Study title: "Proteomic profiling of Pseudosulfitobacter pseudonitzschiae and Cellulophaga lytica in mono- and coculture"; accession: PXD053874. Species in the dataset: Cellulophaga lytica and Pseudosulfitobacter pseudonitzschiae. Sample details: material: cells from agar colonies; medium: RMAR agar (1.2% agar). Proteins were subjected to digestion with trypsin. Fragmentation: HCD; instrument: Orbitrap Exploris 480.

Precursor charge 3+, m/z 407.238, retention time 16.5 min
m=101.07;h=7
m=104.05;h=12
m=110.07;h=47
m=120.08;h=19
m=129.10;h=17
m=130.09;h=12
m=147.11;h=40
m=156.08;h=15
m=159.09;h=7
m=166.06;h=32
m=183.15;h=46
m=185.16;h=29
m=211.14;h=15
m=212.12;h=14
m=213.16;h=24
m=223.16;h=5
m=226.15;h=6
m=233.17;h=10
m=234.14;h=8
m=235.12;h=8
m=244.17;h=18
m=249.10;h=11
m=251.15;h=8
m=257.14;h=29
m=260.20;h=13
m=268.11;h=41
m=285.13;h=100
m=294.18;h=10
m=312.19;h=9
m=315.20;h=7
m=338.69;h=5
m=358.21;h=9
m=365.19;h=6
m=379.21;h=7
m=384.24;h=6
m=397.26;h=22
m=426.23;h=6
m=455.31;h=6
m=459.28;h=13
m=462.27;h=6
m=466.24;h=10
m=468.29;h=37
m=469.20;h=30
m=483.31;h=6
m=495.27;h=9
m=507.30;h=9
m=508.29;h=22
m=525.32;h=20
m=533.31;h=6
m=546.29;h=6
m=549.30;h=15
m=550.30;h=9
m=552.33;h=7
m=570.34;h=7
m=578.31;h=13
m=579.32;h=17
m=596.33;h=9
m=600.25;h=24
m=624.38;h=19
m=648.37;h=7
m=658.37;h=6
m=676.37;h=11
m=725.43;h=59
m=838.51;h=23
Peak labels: 101.07 = Q immonium | 110.07 = H immonium | 120.08 = F immonium | 129.10 = y1-H2O | 130.09 = y1-NH3 | 147.11 = y1 | 183.15 = int(PL-CO) | 211.14 = int(PL) | 223.16 = int(HI-CO) | 235.12 = int(HP) | 251.15 = int(HI) | 260.20 = y2 | 285.13 = b2 | 294.18 = int(PLT-H2O) | 312.19 = int(PLT) | 358.21 = y9 3+ | 365.19 = int(VQH) | 379.21 = int(QHI) | 397.26 = y3 | 459.28 = y8-H2O 2+ | 466.24 = int(TVQH) | 468.29 = y8 2+ | 495.27 = b4 | 507.30 = y4-H2O | 508.29 = y4-NH3 | 525.32 = y4 | 578.31 = b5-H2O | 624.38 = y5 | 725.43 = y6 | 838.51 = y7
Best match: FHPLTVQHIK, 0.99
Formula: C58H90N16O13
Share of listed intensity explained: 58%
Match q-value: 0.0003
Protein: Nitric oxide dioxygenase (Celly_1376, F0RHT9)
Species: Cellulophaga lytica
Cleavage: one end was not made by the enzyme
Residues whose order the peaks leave open: none